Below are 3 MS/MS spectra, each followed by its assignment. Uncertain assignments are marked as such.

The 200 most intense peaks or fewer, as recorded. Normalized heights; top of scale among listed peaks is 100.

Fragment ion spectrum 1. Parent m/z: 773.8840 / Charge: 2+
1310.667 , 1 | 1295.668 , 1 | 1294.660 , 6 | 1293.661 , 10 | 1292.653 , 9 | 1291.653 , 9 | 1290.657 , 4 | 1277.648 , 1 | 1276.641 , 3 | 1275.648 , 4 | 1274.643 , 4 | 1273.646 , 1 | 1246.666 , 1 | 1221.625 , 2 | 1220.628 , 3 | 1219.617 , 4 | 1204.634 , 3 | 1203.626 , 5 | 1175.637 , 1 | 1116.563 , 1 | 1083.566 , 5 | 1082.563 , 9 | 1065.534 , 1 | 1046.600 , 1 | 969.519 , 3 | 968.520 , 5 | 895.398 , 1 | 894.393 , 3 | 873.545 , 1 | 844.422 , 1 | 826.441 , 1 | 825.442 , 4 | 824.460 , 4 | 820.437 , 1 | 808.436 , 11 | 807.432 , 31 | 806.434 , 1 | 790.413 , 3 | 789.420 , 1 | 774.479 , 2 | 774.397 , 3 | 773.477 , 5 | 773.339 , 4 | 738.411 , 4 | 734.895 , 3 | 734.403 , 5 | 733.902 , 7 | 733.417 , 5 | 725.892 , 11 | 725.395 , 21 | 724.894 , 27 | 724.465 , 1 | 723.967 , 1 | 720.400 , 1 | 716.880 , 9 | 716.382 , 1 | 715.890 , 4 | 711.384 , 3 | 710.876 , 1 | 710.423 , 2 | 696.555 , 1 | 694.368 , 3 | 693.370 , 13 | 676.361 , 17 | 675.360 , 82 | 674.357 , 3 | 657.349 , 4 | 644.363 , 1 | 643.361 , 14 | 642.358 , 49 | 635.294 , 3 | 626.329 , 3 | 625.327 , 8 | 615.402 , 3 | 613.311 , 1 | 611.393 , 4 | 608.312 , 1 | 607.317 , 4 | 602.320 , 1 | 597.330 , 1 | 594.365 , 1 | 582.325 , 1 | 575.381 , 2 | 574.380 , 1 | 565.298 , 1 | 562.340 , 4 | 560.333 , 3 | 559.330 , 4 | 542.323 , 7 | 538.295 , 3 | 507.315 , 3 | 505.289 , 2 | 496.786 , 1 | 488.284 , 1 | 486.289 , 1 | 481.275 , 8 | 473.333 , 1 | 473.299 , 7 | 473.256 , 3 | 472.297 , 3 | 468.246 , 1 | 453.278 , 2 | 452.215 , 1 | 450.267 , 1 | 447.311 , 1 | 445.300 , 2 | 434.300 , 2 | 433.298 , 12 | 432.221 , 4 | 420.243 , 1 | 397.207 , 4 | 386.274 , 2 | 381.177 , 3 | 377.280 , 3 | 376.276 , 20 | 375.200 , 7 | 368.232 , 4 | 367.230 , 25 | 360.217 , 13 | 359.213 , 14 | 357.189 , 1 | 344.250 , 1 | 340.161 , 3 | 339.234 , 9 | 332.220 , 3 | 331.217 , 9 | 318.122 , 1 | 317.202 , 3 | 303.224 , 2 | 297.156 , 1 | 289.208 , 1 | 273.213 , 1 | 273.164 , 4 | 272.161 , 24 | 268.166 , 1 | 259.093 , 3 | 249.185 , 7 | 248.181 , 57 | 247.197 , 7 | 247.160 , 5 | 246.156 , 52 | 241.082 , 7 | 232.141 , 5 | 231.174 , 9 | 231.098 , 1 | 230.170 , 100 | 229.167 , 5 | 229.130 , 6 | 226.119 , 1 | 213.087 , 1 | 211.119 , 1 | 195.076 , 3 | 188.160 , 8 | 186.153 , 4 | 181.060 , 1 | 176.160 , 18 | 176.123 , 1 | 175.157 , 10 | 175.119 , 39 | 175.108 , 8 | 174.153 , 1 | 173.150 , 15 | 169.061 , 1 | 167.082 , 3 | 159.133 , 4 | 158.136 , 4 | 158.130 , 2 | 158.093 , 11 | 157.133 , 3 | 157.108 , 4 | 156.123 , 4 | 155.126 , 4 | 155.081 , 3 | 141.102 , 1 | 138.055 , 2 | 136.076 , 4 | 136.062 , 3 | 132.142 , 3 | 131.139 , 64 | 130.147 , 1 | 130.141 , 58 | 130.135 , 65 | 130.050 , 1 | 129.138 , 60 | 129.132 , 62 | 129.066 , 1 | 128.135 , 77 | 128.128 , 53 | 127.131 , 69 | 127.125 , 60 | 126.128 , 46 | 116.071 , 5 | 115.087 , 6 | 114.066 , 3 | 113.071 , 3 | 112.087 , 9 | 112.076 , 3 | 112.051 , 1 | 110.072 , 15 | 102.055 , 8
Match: [+229.1629]-HNGSLS[+79.9663]PGLEAR
Match probability: 0.98
Competing matches: none in contention
Precursor error: +2.0 ppm
Protein match: 182 kDa tankyrase-1-binding protein (TNKS1BP1, Q9C0C2)
Location: 1380-1391
What each peak is: imm E 102.06 | imm H 110.07 | imm R-NH3 112.09 | tag reporter 126.13 | tag reporter 127.13 | tag reporter 127.13 | tag reporter 128.13 | tag reporter 128.14 | tag reporter 129.13 | tag reporter 129.14 | tag reporter 130.14 | tag reporter 130.14 | tag reporter 130.15 | tag reporter 131.14 | tag reporter 13C 132.14 | y1-H2O 157.11 | y1-NH3 158.09 | y1 175.12 | y1 13C 176.12 | y2-NH3 229.13 | cleaved tag 230.17 | cleaved tag 13C 231.17 | y2 246.16 | y2 13C 247.16 | int. PGL 268.17 | a1 339.23 | y3-H2O 357.19 | b1 367.23 | b1 13C 368.23 | y3 375.20 | int. PGLE 397.21 | a2 453.28 | int. PGLEA 468.25 | b2 481.28 | y4 488.28 | b3 538.30 | a4 597.33 | b10-H3PO4++ 602.32 | b4-H2O 607.32 | b4-H2O 13C 608.31 | b4 625.33 | b4 13C 626.33 | y6 642.36 | y6 13C 643.36 | y6 13C2 644.36 | a5 710.42 | y7-H3PO4 711.38 | b5-H2O 720.40 | precursor-H3PO4++ 724.89 | precursor-H3PO4++ 13C 725.40 | precursor-H3PO4++ 13C2 725.89 | b5 738.41 | b6-H3PO4 807.43 | b6-H3PO4 13C 808.44 | y8-H3PO4 824.46 | y10-H3PO4 968.52 | y10-H3PO4 13C 969.52 | y11-H3PO4 1082.56 | y11-H3PO4 13C 1083.57 | b10-H3PO4 1203.63 | b10-H3PO4 13C 1204.63

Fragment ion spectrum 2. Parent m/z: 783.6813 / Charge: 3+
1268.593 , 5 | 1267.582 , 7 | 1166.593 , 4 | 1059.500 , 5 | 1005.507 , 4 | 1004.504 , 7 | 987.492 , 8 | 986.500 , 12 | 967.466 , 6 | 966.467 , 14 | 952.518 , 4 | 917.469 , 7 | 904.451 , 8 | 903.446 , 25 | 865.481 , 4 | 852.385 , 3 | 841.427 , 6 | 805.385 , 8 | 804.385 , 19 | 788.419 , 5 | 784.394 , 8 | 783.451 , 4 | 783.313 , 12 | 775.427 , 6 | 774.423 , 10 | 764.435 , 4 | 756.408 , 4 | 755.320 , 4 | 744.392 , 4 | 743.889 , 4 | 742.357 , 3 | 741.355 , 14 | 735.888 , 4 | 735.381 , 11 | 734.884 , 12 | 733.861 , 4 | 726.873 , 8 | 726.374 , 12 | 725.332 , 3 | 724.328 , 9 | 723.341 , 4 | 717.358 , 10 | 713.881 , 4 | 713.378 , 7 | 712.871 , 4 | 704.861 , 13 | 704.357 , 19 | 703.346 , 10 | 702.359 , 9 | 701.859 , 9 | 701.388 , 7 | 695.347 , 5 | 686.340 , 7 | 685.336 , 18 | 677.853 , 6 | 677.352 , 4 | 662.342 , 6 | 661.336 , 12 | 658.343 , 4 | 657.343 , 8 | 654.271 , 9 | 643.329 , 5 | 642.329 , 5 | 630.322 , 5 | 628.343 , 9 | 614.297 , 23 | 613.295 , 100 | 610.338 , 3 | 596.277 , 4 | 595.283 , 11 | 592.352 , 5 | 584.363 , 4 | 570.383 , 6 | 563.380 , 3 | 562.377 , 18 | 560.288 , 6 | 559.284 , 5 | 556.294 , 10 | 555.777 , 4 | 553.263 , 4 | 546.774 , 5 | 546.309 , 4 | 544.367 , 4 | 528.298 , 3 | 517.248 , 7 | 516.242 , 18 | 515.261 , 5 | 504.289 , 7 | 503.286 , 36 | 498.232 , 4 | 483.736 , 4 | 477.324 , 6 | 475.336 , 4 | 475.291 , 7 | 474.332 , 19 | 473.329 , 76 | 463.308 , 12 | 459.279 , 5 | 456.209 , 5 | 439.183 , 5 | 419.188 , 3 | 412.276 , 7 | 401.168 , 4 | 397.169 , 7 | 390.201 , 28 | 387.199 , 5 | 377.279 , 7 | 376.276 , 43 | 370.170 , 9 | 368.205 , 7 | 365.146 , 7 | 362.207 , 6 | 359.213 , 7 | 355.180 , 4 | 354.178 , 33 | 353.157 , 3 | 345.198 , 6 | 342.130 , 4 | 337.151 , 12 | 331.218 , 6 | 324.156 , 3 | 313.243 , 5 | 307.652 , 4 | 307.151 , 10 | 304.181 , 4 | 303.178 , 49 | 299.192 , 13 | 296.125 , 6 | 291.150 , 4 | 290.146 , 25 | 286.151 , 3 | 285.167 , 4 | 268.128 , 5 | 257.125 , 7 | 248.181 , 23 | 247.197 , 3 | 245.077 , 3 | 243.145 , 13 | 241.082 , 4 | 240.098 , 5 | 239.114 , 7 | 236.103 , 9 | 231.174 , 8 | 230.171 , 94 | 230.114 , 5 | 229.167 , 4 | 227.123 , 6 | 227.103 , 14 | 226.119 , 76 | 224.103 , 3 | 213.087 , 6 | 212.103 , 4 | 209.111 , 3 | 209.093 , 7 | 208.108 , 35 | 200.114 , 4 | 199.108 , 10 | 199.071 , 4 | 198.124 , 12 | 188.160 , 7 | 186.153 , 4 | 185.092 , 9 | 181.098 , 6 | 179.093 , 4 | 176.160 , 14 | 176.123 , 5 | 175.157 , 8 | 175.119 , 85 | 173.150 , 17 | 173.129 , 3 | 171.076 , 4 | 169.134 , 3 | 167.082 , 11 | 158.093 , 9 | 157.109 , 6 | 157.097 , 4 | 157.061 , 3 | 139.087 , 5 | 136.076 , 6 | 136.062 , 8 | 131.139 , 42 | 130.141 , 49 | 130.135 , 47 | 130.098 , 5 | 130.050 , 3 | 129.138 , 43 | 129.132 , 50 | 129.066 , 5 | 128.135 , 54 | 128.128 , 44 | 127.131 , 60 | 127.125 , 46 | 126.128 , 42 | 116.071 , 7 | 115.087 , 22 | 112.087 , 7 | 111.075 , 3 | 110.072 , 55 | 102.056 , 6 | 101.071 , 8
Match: [+229.1629]-C[+57.0215]LPTSDSS[+79.9663]PEPQQPPEDR
Match probability: 0.75
Competing matches: [+229.1629]-C[+57.0215]LPTSDS[+79.9663]SPEPQQPPEDR (confidence 0.25)
Localization is not certain.
Protein match: Centrosomal protein of 131 kDa (CEP131, Q9UPN4)
Location: 410-427
What each peak is under the best match: imm Q 101.07 | imm E 102.06 | imm R-NH3 112.09 | tag reporter 126.13 | tag reporter 127.13 | tag reporter 127.13 | tag reporter 128.13 | tag reporter 128.14 | tag reporter 129.13 | tag reporter 129.14 | tag reporter 130.14 | tag reporter 130.14 | tag reporter 131.14 | y1-H2O 157.11 | y1-NH3 158.09 | y1 175.12 | y1 13C 176.12 | cleaved tag 230.17 | cleaved tag 13C 231.17 | y2 290.15 | y2 13C 291.15 | y5++ 307.15 | y5++ 13C 307.65 | int. PEP 324.16 | int. PED 342.13 | int. PQQ 354.18 | int. PQQ 13C 355.18 | a1 362.21 | b1 390.20 | int. PTSD 401.17 | y3 419.19 | int. PPED 439.18 | a2 475.29 | y8++ 483.74 | y4-H2O 498.23 | b2 503.29 | b2 13C 504.29 | y4 516.24 | y4 13C 517.25 | y5-H2O 595.28 | y5-H2O 13C 596.28 | y5 613.30 | y5 13C 614.30 | b4 701.39 | y6-H2O 723.34 | y6-NH3 724.33 | y6-NH3 13C 725.33 | y6 741.36 | y6 13C 742.36 | b5 788.42 | y7-NH3 852.39 | b6 903.45 | b6 13C 904.45 | y8 966.47 | y8 13C 967.47 | b8-H3PO4 1059.50

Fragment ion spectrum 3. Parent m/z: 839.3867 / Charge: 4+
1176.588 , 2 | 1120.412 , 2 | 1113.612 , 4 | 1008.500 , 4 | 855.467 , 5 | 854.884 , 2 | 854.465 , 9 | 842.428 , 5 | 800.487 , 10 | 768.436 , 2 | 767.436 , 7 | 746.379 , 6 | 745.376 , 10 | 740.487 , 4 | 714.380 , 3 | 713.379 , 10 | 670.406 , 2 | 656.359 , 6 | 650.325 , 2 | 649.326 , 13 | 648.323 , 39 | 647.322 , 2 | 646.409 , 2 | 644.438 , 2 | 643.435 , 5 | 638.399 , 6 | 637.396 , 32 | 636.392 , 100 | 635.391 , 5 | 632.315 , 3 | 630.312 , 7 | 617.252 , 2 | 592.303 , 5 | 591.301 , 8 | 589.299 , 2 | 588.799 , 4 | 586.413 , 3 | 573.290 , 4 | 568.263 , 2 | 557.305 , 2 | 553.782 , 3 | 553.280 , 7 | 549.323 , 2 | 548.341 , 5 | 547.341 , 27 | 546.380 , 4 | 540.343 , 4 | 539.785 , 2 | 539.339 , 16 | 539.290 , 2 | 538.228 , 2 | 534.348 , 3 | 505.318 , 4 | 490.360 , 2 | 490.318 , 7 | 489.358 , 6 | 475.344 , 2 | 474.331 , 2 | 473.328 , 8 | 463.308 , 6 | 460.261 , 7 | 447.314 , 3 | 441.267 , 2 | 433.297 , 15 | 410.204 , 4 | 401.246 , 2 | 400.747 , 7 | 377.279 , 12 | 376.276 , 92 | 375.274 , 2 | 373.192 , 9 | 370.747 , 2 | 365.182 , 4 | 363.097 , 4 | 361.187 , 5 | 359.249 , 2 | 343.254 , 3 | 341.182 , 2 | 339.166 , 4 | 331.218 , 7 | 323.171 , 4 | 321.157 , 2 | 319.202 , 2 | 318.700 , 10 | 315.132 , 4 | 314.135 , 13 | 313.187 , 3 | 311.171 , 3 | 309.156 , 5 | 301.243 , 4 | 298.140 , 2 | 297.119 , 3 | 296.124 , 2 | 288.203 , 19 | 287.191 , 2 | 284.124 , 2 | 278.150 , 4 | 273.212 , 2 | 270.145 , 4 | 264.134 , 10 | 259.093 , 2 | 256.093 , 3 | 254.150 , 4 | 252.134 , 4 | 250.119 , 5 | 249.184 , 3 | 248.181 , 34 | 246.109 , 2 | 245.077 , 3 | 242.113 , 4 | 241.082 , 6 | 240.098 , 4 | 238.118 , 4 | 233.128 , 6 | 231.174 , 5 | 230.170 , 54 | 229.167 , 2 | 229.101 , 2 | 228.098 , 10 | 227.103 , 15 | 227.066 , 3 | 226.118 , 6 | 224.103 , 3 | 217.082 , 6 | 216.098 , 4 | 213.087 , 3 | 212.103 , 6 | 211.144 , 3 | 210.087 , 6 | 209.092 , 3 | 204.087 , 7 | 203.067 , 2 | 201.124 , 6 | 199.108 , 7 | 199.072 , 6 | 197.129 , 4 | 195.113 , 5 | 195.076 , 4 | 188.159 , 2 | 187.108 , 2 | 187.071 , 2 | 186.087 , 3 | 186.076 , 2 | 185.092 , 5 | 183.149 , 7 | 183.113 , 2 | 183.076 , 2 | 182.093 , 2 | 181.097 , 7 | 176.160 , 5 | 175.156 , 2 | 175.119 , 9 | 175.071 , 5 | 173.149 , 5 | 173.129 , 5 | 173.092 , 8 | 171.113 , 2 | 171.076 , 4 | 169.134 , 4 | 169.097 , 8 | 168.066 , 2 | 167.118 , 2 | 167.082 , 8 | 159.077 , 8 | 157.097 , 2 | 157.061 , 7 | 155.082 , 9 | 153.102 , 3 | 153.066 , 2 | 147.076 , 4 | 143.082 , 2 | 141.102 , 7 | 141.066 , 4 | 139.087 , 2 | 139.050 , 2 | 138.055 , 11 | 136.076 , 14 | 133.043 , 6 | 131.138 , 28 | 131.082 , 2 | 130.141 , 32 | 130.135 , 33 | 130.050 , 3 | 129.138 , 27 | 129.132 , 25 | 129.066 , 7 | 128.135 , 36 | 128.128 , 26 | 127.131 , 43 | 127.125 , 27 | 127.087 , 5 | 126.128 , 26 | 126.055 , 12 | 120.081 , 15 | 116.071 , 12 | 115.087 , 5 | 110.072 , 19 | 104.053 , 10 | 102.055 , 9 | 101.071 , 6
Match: unknown

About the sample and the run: The sample comes from Homo sapiens. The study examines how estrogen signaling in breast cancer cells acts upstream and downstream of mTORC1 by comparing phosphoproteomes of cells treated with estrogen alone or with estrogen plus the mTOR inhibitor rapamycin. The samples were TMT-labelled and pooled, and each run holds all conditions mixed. Acquired on Q Exactive.